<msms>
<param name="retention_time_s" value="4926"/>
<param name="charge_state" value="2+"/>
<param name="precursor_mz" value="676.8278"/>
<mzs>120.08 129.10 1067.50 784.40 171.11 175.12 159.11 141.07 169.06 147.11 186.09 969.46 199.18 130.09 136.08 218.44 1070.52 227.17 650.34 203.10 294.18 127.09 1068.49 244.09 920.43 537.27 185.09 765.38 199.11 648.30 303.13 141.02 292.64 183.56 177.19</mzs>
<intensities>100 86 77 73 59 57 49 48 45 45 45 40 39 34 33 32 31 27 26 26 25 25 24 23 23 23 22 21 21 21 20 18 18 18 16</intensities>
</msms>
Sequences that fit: {"ANPTGFDINEFK": "99%"}
Molecular formula: C61H89N15O20
Calculated monoisotopic mass: 1351.6408 Da
Precursor mass error: +0.2 ppm
Matched intensity: 40%
Protein match: NADH-ubiquinone oxidoreductase B12 subunit (KXV57_003980, A0A8H4MI56)
Protein positions: 2-13
Organism: Aspergillus fumigatus
Measured neutral mass: 1351.641 Da
Peak assignments: immonium F at 120.08, y1-H2O at 129.10, b2-NH3 at 169.06, y1 at 147.11, b2 at 186.09, y8 at 969.46, y1-NH3 at 130.09, y9 at 1070.52, y5 at 650.34, y2 at 294.18, y4 at 537.27, y6 at 765.38

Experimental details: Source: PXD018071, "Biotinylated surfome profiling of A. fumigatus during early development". Sample organism: Aspergillus fumigatus CEA10. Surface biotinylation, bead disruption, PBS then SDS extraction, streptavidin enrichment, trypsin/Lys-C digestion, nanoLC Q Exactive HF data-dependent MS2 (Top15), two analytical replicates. Conditions of this sample: strain: CEA10; extract: SDS buffer extract. Digested with trypsin. Instrument: Q Exactive HF.